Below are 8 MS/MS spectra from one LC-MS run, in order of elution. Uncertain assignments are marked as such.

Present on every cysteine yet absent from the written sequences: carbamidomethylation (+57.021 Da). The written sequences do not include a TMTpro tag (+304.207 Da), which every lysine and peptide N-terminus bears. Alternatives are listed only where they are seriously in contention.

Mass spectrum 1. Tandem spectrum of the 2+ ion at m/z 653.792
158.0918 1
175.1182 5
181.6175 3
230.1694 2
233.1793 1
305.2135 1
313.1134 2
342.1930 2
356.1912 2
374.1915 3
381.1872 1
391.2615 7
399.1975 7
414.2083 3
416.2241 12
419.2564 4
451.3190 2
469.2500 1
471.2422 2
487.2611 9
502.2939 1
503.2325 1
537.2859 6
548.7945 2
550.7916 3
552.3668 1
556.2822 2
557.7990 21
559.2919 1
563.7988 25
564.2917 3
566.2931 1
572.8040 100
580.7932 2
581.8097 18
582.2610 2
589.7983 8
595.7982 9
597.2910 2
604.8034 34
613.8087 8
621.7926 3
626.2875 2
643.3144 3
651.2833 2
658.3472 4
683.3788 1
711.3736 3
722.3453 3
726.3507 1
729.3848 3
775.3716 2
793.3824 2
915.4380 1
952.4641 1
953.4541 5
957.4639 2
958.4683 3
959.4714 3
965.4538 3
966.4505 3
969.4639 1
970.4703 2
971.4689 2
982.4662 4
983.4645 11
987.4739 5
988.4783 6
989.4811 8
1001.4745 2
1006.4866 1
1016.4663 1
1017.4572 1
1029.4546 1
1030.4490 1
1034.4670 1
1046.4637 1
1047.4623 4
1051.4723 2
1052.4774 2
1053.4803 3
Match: NM(+15.99)SS(+79.97)APGSR [likely, 65%]; or NM(+15.99)S(+79.97)SAPGSR [unlikely, 15%]
Peaks accounted for, assuming the first:
- y1-NH3, 158.0918
- y1, 175.1182
- cleaved tag, 305.2135
- a1, 391.2615
- y4-NH3, 399.1975
- y4, 416.2241
- b1, 419.2564
- y5-H2O, 469.2500
- y5, 487.2611
- b2-CH4SO, 502.2939
- y6-H3PO4, 556.2822
- b2, 566.2931
- p-H3PO4 2+, 604.8034
- p-CH4SO 2+, 621.7926
- y7-H3PO4, 643.3144
- b4-H3PO4, 722.3453
- b5-H3PO4, 793.3824

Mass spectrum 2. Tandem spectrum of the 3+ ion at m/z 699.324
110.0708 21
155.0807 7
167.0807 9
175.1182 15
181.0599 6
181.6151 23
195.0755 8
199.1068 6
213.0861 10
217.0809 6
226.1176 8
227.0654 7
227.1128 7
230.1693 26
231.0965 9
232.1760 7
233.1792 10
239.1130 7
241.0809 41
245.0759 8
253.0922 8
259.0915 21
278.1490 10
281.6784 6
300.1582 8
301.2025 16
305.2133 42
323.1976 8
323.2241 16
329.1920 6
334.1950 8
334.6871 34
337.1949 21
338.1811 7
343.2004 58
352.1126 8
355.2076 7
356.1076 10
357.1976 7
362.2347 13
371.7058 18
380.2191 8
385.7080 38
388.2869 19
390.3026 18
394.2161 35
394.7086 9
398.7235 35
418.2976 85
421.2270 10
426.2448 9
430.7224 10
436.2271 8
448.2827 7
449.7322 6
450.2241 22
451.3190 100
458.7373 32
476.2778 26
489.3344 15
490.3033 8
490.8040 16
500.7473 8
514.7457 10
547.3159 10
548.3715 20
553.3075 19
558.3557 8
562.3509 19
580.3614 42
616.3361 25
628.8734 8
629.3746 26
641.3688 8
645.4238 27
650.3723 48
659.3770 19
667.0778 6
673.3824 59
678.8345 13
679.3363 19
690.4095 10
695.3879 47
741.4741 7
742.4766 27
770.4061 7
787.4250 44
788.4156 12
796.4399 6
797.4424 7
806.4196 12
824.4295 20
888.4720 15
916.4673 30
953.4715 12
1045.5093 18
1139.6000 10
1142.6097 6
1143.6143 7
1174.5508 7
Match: LAS(+79.97)DNEEEEDEK [confident, 99%]
Peaks accounted for:
- y2-H2O 2+, 281.6784
- cleaved tag, 305.2133
- a1, 390.3026
- b1, 418.2976
- y1, 451.3190
- b2, 489.3344
- b3-H3PO4, 558.3557
- y2-H2O, 562.3509
- y2, 580.3614
- b4-H3PO4, 673.3824
- y3, 695.3879
- b5-H3PO4, 787.4250
- y4-H2O, 806.4196
- y4, 824.4295
- b6-H3PO4, 916.4673
- y5, 953.4715
- b7-H3PO4, 1045.5093
- b8-H3PO4, 1174.5508

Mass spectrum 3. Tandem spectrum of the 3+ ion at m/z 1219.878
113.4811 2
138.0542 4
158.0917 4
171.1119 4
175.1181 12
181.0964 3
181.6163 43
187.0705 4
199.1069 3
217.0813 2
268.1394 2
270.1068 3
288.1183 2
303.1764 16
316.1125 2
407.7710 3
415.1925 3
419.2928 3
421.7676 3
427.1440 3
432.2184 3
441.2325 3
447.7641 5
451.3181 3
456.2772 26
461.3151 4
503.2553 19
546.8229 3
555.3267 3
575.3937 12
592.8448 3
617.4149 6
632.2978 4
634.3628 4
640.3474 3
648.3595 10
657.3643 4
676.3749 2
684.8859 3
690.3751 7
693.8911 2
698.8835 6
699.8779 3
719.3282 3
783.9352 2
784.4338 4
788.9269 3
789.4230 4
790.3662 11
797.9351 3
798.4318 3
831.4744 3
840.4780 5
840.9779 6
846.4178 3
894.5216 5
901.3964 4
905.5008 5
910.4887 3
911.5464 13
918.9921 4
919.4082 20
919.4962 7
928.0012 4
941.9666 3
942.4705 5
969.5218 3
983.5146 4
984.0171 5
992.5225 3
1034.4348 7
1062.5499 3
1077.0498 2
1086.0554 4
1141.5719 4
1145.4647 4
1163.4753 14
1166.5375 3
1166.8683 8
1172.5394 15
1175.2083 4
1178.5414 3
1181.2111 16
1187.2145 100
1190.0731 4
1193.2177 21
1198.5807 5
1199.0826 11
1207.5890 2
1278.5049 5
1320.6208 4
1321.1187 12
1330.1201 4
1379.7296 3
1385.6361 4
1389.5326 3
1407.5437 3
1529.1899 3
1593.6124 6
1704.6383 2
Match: RRPGAS(+79.97)PTGETPTIEEGEEDEDEASEAEGAR selected as M+1 [confident, 98%]
Peaks accounted for:
- y1-NH3, 158.0917
- y1, 175.1181
- int. TGE-H2O, 270.1068
- int. TGE, 288.1183
- y3, 303.1764
- int. EEG, 316.1125
- y4-NH3, 415.1925
- b5 2+, 421.7676
- y4, 432.2184
- int. PTIE, 441.2325
- b6-H3PO4 2+, 456.2772
- b1, 461.3151
- y5, 503.2553
- b8-H3PO4 2+, 555.3267
- b2, 617.4149
- y6, 632.2978
- b10-H3PO4 2+, 648.3595
- b11-H3PO4 2+, 698.8835
- y7, 719.3282
- y8, 790.3662
- b13-H3PO4 2+, 797.9351
- b13-H3PO4 2+ 13C, 798.4318
- y9-H2O, 901.3964
- b6-H3PO4, 911.5464
- b15-H3PO4 2+, 918.9921
- y9, 919.4082
- b15-H3PO4 2+ 13C, 919.4962
- b16-H3PO4 2+, 983.5146
- b16-H3PO4 2+ 13C, 984.0171
- y10, 1034.4348
- y11-H2O, 1145.4647
- y11, 1163.4753
- b20-H3PO4 2+, 1198.5807
- b20-H3PO4 2+ 13C, 1199.0826
- y12, 1278.5049
- b22-H3PO4 2+, 1320.6208
- b22-H3PO4 2+ 13C, 1321.1187
- y13-H2O, 1389.5326
- y13, 1407.5437
- y15, 1593.6124
- y16-H2O, 1704.6383

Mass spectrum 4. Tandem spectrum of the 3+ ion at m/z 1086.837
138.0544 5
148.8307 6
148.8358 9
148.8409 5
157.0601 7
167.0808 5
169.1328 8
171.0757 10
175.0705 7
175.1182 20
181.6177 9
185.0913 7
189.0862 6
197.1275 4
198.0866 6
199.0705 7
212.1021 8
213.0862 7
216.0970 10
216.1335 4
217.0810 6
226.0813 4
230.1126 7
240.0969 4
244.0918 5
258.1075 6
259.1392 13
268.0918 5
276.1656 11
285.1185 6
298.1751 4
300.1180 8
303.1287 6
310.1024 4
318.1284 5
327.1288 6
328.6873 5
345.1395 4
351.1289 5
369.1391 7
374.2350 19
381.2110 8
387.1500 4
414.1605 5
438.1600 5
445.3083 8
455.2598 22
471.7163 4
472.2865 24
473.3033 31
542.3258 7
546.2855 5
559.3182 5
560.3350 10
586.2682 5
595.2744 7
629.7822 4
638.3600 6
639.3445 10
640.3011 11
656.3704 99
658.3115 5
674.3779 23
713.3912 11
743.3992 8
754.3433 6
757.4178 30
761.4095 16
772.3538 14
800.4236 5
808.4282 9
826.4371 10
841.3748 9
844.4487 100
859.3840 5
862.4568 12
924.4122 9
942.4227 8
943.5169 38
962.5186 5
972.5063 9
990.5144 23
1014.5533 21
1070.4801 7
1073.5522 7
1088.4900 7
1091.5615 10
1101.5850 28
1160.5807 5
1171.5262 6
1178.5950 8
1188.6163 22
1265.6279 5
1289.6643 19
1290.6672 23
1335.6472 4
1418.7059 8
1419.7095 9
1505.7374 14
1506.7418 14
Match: S(+79.97)VSNSTQTSSSSSQSETSSAVSTPSPVTR selected as M+1 [probable, 95%]
Peaks accounted for:
- int. SS-H2O, 157.0601
- int. PS-H2O, 167.0808
- int. PV-CO, 169.1328
- int. ST-H2O, 171.0757
- int. SS, 175.0705
- y1, 175.1182
- int. PS, 185.0913
- int. ST, 189.0862
- int. PV, 197.1275
- int. SQ-H2O, 198.0866
- int. SE-H2O, 199.0705
- int. TQ-H2O, 212.1021
- int. SQ, 216.0970
- int. SE, 217.0810
- int. TQ, 230.1126
- y2-NH3, 259.1392
- y2, 276.1656
- int. NST-H2O, 285.1185
- int. PVT, 298.1751
- int. SET-H2O, 300.1180
- int. NST, 303.1287
- int. SET, 318.1284
- int. QSE-H2O, 327.1288
- y6 2+, 328.6873
- int. QSE, 345.1395
- int. PSPV, 381.2110
- y4-NH3, 455.2598
- y4, 472.2865
- b2-H3PO4, 473.3033
- y5, 559.3182
- b3-H3PO4, 560.3350
- y6-H2O, 638.3600
- y6-NH3, 639.3445
- b3-H2O, 640.3011
- y6, 656.3704
- b3, 658.3115
- b4-H3PO4, 674.3779
- b4-H2O, 754.3433
- y7, 757.4178
- b5-H3PO4, 761.4095
- b4, 772.3538
- y8-H2O, 826.4371
- b5-H2O, 841.3748
- y8, 844.4487
- b5, 859.3840
- b6-H3PO4, 862.4568
- b6-H2O, 942.4227
- y9, 943.5169
- b7-H3PO4, 990.5144
- y10, 1014.5533
- b7-H2O, 1070.4801
- b7, 1088.4900
- b8-H3PO4, 1091.5615
- y11, 1101.5850
- b8-H2O, 1171.5262
- b9-H3PO4, 1178.5950
- y12, 1188.6163
- b10-H3PO4, 1265.6279
- y13, 1289.6643
- y13 13C, 1290.6672
- y14, 1418.7059
- y14 13C, 1419.7095
- y15, 1505.7374
- y15 13C, 1506.7418

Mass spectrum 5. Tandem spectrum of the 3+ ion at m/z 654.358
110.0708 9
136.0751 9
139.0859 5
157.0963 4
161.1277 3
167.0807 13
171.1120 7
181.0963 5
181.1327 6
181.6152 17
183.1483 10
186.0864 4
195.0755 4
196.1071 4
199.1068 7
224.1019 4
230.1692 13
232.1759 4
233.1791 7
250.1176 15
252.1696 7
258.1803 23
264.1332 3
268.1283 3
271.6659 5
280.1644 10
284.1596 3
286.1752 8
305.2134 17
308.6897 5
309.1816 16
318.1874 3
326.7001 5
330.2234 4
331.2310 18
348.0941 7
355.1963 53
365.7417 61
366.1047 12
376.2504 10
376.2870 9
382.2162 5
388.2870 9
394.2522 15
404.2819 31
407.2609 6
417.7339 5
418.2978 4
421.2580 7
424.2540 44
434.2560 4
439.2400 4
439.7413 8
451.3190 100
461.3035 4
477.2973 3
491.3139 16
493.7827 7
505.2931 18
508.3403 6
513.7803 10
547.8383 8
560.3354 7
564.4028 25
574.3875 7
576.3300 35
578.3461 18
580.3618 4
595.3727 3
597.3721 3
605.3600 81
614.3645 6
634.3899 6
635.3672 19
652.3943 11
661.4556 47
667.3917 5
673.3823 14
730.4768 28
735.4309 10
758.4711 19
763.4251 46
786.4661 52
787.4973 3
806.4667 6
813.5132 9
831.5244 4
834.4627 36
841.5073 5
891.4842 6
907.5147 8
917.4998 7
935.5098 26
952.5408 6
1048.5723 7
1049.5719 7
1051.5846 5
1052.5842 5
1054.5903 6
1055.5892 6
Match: VSSGQATPTS(+79.97)PIK [confident, 98%]
Peaks accounted for:
- cleaved tag, 305.2134
- y3 2+, 331.2310
- int. PTS(+79.97)-H2O, 348.0941
- y4-H3PO4 2+, 365.7417
- int. PTS(+79.97), 366.1047
- a1, 376.2870
- b1, 404.2819
- y1, 451.3190
- b2, 491.3139
- y6 2+, 513.7803
- b3-H2O, 560.3354
- y2, 564.4028
- b3, 578.3461
- b4, 635.3672
- y3, 661.4556
- y4-H3PO4, 730.4768
- a5, 735.4309
- b5, 763.4251
- a6, 806.4667
- y5-H3PO4, 831.5244
- b6, 834.4627
- a7, 907.5147
- b7-H2O, 917.4998
- b7, 935.5098

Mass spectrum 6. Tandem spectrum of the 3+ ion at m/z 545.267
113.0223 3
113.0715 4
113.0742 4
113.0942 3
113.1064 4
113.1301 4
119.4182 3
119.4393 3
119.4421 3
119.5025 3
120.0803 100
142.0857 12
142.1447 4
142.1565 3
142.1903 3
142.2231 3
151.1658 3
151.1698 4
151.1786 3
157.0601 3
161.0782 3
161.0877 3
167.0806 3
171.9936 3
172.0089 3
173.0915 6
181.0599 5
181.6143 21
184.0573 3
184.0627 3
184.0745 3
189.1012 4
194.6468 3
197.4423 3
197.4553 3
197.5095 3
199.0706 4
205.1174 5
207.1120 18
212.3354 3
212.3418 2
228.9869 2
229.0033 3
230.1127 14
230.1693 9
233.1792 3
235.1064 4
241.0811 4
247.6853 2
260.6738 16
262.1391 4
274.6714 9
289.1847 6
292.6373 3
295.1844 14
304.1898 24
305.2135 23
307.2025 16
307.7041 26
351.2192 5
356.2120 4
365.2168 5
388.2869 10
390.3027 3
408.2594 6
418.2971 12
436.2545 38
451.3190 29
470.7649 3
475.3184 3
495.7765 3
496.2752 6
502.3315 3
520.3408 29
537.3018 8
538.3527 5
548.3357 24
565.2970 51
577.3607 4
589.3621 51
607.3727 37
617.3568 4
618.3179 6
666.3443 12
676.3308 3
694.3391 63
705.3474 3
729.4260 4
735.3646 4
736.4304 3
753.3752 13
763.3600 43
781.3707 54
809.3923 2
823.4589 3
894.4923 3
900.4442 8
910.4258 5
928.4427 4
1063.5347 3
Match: MEESFSS(+79.97)K selected as M+1 [probable, 95%]
Peaks accounted for:
- Imm-F, 120.0803
- int. SF-CO, 207.1120
- int. SF, 235.1064
- y2-H3PO4 2+, 260.6738
- y3-H3PO4 2+, 304.1898
- cleaved tag, 305.2135
- a1, 408.2594
- b1, 436.2545
- y1, 451.3190
- y2-H3PO4, 520.3408
- a2, 537.3018
- b2, 565.2970
- y3-H3PO4, 607.3727
- y2, 618.3179
- a3, 666.3443
- b3-H2O, 676.3308
- b3, 694.3391
- y3, 705.3474
- a4, 753.3752
- b4-H2O, 763.3600
- b4, 781.3707
- a5, 900.4442
- b5-H2O, 910.4258
- b5, 928.4427

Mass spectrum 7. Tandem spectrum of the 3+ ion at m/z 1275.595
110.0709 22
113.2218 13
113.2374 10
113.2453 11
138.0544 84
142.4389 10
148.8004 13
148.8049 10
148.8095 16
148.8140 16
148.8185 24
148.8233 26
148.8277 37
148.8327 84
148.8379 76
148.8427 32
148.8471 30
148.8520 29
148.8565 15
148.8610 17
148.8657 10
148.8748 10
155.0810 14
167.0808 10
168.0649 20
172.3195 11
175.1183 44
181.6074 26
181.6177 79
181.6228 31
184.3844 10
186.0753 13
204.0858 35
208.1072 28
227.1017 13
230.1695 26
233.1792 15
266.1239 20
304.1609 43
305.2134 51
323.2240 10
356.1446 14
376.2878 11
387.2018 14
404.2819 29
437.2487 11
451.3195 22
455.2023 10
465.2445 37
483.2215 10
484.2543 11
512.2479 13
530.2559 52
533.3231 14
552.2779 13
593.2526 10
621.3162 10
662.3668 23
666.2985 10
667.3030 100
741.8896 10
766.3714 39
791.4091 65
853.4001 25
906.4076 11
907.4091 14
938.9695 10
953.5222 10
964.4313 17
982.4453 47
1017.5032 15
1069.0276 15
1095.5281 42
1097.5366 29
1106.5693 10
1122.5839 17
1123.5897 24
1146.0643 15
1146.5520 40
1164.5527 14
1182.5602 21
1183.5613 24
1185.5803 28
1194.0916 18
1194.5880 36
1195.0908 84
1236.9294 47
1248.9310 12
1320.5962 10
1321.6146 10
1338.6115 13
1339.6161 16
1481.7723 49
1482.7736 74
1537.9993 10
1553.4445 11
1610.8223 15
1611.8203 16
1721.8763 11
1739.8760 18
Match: CSDVSELSSS(+79.97)PPGPYHQEPYVCKPEER selected as M+2 [probable, 85%]; or CSDVSELSS(+79.97)SPPGPYHQEPYVCKPEER selected as M+2 [unlikely, 10%]
Peaks accounted for, assuming the first:
- Imm-H, 110.0709
- y1, 175.1183
- y2, 304.1609
- cleaved tag, 305.2134
- int. PEE, 356.1446
- a1, 437.2487
- int. GPYH, 455.2023
- b1, 465.2445
- y4-H2O, 512.2479
- y4, 530.2559
- b2, 552.2779
- b3, 667.3030
- b4, 766.3714
- b5, 853.4001
- b6-H2O, 964.4313
- b6, 982.4453
- b7, 1095.5281
- y6, 1122.5839
- y6 13C, 1123.5897
- b8-H2O, 1164.5527
- b8, 1182.5602
- b8 13C, 1183.5613
- y17-NH3 2+, 1185.5803
- y17 2+, 1194.0916
- y17 2+ 13C, 1194.5880
- y17 2+ 13C2, 1195.0908
- b10-H3PO4, 1338.6115
- b10-H3PO4 13C, 1339.6161
- y9, 1481.7723
- y9 13C, 1482.7736
- y10, 1610.8223
- y10 13C, 1611.8203

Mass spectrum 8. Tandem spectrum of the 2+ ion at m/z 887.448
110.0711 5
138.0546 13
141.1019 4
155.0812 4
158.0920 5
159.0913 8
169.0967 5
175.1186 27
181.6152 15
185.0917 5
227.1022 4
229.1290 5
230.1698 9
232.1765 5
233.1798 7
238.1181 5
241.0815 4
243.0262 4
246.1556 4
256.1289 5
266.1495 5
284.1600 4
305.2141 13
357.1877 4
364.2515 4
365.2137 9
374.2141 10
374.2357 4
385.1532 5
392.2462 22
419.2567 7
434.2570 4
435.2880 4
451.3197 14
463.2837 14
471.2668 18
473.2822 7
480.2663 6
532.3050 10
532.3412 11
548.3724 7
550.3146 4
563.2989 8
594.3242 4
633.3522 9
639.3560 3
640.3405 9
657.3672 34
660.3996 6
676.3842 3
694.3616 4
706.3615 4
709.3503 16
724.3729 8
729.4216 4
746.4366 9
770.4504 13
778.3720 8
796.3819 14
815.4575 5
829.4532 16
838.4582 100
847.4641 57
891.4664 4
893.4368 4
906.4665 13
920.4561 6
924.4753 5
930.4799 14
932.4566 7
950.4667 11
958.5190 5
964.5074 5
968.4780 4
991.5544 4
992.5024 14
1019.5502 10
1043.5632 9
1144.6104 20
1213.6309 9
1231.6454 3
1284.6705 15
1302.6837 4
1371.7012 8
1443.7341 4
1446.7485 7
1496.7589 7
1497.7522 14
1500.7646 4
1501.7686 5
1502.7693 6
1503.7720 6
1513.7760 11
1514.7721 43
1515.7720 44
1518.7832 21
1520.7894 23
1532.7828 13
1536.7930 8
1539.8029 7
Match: SAS(+79.97)TLCLPSVGAAR [likely, 75%]; or SAST(+79.97)LCLPSVGAAR [unlikely, 20%]
Peaks accounted for, assuming the first:
- y1-NH3, 158.0920
- y1, 175.1186
- y2-NH3, 229.1290
- y2, 246.1556
- int. PSV-H2O, 266.1495
- int. PSV, 284.1600
- cleaved tag, 305.2141
- y4-NH3, 357.1877
- a1, 364.2515
- y4, 374.2141
- b1, 392.2462
- a2, 435.2880
- b2, 463.2837
- y5, 473.2822
- b3-H3PO4, 532.3050
- b4-H3PO4, 633.3522
- y7-H2O, 639.3560
- y7-NH3, 640.3405
- y7, 657.3672
- b5-H3PO4, 746.4366
- y8, 770.4504
- p-H3PO4 2+, 838.4582
- b6-H3PO4, 906.4665
- y9, 930.4799
- b7-H3PO4, 1019.5502
- y10, 1043.5632
- y11, 1144.6104
- y12-H3PO4, 1213.6309
- y13-H3PO4, 1284.6705

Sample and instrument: Taxon: Homo sapiens. Sample conditions: strain: RPE1; material: cells; tmt mix: wild type and Cdh1 mutant, barasertib and untreated. Digestion protease: trypsin. Acquired on Orbitrap Eclipse with HCD.